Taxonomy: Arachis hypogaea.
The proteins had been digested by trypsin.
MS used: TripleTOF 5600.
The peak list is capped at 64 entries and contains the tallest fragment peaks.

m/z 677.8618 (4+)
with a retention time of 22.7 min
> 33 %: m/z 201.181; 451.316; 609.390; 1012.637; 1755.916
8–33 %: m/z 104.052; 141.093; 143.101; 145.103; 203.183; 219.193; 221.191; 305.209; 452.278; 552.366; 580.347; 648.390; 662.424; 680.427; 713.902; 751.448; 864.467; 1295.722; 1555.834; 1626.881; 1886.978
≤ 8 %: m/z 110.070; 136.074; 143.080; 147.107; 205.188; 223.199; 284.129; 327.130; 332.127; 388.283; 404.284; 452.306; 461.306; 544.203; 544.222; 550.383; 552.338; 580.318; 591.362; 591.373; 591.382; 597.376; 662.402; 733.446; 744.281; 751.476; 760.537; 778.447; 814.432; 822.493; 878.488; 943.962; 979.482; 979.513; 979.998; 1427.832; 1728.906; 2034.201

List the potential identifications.
1) (+304.21)-FQK(+304.21)PGEMEAEMAAAGTK(+304.21)	99%

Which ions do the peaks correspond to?
* 104.052 = Imm-M
* 143.080 = internal AA
* 332.127 = internal MEA
* 451.316 = y1
* 452.278 = b1
* 544.203 = internal PGEME
* 552.338 = a2
* 552.366 = y2
* 580.347 = b2
* 591.373 = y3-H2O
* 609.390 = y3
* 648.390 = b6(2+)
* 662.424 = y4-H2O
* 680.427 = y4
* 713.902 = b7(2+)
* 733.446 = y5-H2O
* 751.448 = y5
* 822.493 = y6
* 979.513 = b12(2+)
* 1012.637 = b3
* 1555.834 = b8
* 1626.881 = b9
* 1755.916 = b10
* 1886.978 = b11

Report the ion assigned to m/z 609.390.
m/z 609.390 is due to y3, that is, the last 3 residues (GTK), charge 1+.

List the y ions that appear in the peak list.
y1, y2, y3, y4, y5 and y6.

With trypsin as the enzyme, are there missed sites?
The peptide contains none.

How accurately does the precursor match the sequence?
The calculated value is m/z 677.8683, and the resulting error is -9.6 ppm.